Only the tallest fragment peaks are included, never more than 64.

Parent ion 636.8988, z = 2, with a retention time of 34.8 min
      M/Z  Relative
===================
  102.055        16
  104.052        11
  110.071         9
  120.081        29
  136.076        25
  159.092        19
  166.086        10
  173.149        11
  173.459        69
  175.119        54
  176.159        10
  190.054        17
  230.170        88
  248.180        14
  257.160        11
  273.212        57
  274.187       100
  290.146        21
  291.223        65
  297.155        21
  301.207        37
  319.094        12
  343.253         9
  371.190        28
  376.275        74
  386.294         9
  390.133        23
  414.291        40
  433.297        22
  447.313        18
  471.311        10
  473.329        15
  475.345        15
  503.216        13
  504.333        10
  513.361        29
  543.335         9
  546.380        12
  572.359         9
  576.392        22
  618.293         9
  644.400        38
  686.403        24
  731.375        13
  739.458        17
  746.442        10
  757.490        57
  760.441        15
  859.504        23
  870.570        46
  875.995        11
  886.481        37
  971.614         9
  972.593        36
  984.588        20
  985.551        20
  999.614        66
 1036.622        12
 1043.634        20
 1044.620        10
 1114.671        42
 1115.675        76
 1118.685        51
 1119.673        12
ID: (tmt)-ALVMLLEVR
Probability correct: 99%
Mods: a TMT 6/10/11-plex tag on the N-terminus | Intensity explained: 42% | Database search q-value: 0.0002 | Observed mass: 1271.783 Da
Fragment matches:
| m/z | ion |
|---|---|
| 102.06 | E immonium |
| 104.05 | M immonium |
| 175.12 | y1+ |
| 230.17 | tag ion |
| 257.16 | y2-NH3+ |
| 273.21 | a1+ |
| 274.19 | y2+ |
| 301.21 | b1+ |
| 386.29 | a2+ |
| 414.29 | b2+ |
| 513.36 | b3+ |
| 644.40 | b4+ |
| 757.49 | b5+ |
| 760.44 | y6+ |
| 859.50 | y7+ |
| 870.57 | b6+ |
| 971.61 | a7+ |
| 972.59 | y8+ |
| 999.61 | b7+ |

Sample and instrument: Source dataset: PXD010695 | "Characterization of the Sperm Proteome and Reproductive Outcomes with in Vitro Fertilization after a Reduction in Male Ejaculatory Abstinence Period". The sample originates from Homo sapiens. Sample conditions: material: sperm from semen; clinical group: normal. Enzyme used for proteolysis: trypsin. Spectra were recorded on Orbitrap Fusion using HCD fragmentation.